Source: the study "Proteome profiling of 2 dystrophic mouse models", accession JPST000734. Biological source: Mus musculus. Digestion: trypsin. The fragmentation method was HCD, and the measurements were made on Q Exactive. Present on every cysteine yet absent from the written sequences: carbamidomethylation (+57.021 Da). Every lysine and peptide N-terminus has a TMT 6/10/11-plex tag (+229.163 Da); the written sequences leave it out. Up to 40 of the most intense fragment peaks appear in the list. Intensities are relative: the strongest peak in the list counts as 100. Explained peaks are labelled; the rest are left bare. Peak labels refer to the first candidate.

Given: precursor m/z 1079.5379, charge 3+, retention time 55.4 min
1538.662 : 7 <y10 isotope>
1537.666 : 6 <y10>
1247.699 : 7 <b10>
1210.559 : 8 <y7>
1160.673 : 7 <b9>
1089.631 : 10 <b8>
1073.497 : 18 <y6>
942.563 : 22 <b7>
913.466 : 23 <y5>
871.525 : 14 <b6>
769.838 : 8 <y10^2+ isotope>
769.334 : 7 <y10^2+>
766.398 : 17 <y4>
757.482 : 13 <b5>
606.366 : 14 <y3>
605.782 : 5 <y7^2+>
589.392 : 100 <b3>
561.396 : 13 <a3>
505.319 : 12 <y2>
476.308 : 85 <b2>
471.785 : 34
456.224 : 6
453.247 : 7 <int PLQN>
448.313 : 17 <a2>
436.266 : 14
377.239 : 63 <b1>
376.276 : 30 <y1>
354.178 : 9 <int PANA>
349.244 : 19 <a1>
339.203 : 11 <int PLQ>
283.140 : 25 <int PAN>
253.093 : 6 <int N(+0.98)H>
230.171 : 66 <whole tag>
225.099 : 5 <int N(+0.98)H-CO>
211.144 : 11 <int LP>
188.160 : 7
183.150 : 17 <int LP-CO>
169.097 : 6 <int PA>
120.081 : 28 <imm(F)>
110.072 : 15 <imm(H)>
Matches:
1. FVLPANAFASPLQNPDN(+0.98)HCFCTEK - probable
Monoisotopic mass: 3235.5836 Da; Cleavages seen: 17 of 23; Protein: Platelet glycoprotein 4 (Cd36, Q08857); Neutral mass: 3235.592 Da; Order not fixed by the main ion series: P4-A5, P11-N14, P15-N17